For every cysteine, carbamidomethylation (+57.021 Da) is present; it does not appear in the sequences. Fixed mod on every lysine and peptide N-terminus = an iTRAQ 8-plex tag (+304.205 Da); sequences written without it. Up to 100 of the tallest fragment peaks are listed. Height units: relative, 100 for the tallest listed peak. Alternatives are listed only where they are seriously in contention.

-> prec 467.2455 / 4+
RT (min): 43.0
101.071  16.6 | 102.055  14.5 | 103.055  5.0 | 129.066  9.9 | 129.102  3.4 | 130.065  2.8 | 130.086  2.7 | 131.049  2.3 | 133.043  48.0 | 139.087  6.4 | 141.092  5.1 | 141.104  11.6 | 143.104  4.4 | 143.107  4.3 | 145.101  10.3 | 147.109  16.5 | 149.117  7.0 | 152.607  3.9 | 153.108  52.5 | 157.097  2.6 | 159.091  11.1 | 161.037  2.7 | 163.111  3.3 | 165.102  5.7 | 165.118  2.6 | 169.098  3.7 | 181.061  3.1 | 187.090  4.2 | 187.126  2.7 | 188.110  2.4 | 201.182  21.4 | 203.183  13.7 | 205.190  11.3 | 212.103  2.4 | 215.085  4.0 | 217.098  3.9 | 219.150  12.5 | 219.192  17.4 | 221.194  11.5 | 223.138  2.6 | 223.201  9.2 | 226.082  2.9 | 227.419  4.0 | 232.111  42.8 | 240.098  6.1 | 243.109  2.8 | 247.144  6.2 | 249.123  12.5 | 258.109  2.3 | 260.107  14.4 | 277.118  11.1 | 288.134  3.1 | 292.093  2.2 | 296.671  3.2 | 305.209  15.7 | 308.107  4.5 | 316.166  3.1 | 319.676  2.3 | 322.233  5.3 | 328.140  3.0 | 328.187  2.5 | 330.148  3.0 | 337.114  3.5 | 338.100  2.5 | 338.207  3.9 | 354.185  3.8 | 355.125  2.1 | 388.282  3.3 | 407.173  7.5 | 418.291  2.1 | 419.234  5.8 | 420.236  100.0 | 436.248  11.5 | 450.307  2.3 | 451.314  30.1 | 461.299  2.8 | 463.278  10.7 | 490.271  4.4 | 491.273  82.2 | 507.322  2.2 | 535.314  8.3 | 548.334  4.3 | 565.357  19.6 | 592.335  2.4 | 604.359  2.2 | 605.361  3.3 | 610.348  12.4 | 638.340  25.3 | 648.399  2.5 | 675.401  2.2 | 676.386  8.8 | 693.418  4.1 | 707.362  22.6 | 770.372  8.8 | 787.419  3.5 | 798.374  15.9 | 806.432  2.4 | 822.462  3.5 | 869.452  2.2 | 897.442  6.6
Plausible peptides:
1) DAFCVFEQNK (99%)
Modifications: only the fixed ones | Chemical formula: C69[13C]14H128N20[15N]2O24S | Theoretical neutral mass: 1864.9603 Da | Precursor mass error: -4.0 ppm | Explained intensity: 45% | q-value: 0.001 | Neutral mass: 1864.953 Da
Fragment assignments: 101.071: Imm-Q | 102.055: Imm-E | 133.043: Imm-C(cam) | 305.209: cleaved tag | 407.173: internal FCV | 420.236: b1 | 451.314: y1 | 463.278: a2 | 491.273: b2 | 548.334: y2-NH3 | 565.357: y2 | 610.348: a3 | 638.340: b3 | 675.401: y3-H2O | 676.386: y3-NH3 | 693.418: y3 | 770.372: a4 | 798.374: b4 | 822.462: y4 | 897.442: b5

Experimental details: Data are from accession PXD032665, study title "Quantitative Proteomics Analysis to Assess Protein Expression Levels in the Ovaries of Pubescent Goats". Source species: Capra hircus. Ovarian proteins extracted, trypsin digested, iTRAQ labelled and pooled; Easy-nLC 1200 C18 nano-LC (60 min gradient) coupled to Orbitrap Exploris 480, nano-ESI positive, data-dependent acquisition with HCD. Recorded for this sample: strain: Anhui white goat; material: ovary; itraq mix: prepubertal and pubertal ovaries. The protease here was trypsin.